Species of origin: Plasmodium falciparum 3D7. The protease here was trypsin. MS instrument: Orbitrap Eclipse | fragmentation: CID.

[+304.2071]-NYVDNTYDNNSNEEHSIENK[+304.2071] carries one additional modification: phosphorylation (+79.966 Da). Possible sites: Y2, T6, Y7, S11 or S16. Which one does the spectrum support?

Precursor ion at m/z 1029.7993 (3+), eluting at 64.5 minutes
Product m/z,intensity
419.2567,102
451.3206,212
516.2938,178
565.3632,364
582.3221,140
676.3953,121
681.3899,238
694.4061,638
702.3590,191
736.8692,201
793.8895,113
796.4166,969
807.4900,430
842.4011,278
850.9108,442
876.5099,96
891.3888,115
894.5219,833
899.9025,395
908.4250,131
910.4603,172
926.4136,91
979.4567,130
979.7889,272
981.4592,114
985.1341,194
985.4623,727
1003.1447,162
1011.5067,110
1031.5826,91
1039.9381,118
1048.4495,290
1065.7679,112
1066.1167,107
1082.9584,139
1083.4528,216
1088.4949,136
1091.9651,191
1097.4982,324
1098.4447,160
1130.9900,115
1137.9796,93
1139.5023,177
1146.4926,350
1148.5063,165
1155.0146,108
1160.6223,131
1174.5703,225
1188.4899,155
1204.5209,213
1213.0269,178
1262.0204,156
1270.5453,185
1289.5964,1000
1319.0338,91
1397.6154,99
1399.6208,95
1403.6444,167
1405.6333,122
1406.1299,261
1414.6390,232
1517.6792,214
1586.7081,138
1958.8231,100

Answer: S11 ([+304.2071]-NYVDNTYDNNS[+79.9663]NEEHSIENK[+304.2071]). y12^2 at 899.9025, b7 at 1174.5703 and b8 at 1289.5964 can be explained by S11 but not by Y7. y12^2 at 899.9025, b7 at 1174.5703 and b8 at 1289.5964 will fit S11 but will not fit T6. Modification at S11 explains y6^2 at 516.2938, y9^2 at 702.3590 and y5 at 894.5219; modification at S16 does not.

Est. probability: 99%
Annotation:
mz,ion
1289.5964,b8
796.4166,b4
894.5219,y5
694.4061,y3
850.9108,y12-98^2
807.4900,y4
899.9025,y12^2
565.3632,y2
1146.4926,y16^2
1097.4982,y16-98^2
1048.4495,b15-98^2
681.3899,b3
1174.5703,b7
1517.6792,b10
451.3206,y1
736.8692,y10-98^2
1091.9651,b16-98^2
702.3590,y9^2
516.2938,y6^2
1213.0269,b18-98^2
910.4603,b5
1403.6444,b9
1148.5063,b17-98^2
1262.0204,b18^2
1188.4899,b17-18^2
582.3221,b2
1586.7081,b11-98
1160.6223,y7
908.4250,y13-98^2
676.3953,y3-18
891.3888,y12-17^2
793.8895,y11-98^2
1011.5067,b6
1155.0146,y17-98^2
419.2567,b1
1958.8231,b14-98
876.5099,y5-18
1137.9796,y16-17^2
1031.5826,y6
1319.0338,b19^2